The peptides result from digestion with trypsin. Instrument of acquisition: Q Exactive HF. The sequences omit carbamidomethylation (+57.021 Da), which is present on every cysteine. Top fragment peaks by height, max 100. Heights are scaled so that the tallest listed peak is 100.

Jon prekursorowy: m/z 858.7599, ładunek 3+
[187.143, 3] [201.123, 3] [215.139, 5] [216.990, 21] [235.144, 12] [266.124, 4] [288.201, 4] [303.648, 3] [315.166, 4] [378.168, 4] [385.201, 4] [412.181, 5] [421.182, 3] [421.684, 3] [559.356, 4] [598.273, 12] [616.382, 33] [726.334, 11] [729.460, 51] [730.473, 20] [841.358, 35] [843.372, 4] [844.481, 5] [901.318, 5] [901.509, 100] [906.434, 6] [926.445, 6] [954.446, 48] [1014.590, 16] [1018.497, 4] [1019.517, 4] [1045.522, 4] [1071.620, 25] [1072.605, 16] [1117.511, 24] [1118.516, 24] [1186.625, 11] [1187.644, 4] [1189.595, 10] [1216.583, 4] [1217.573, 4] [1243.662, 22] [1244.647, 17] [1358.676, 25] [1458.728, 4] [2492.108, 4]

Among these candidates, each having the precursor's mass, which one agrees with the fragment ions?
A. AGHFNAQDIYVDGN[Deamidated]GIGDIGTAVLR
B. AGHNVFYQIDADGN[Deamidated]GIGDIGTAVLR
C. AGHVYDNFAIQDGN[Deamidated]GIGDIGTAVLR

Final answer: A, AGHFNAQDIYVDGN[Deamidated]GIGDIGTAVLR. Ion types: b and y; matched: 19 for A, 13 for B and 13 for C.

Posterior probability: 95%
Marked peaks:
- b3, 266.124
- y2, 288.201
- int. YVD, 378.168
- b8-H2O^2+, 412.181
- b8^2+, 421.182
- b8^2+ isotope, 421.684
- y5, 559.356
- b6, 598.273
- y6, 616.382
- b7, 726.334
- y7, 729.460
- b8, 841.358
- y8, 844.481
- y9, 901.509
- a9, 926.445
- b9, 954.446
- y10, 1014.590
- y11, 1071.620
- b10, 1117.511
- b10 isotope, 1118.516
- y12, 1186.625
- b11, 1216.583
- y13, 1243.662
- y14, 1358.676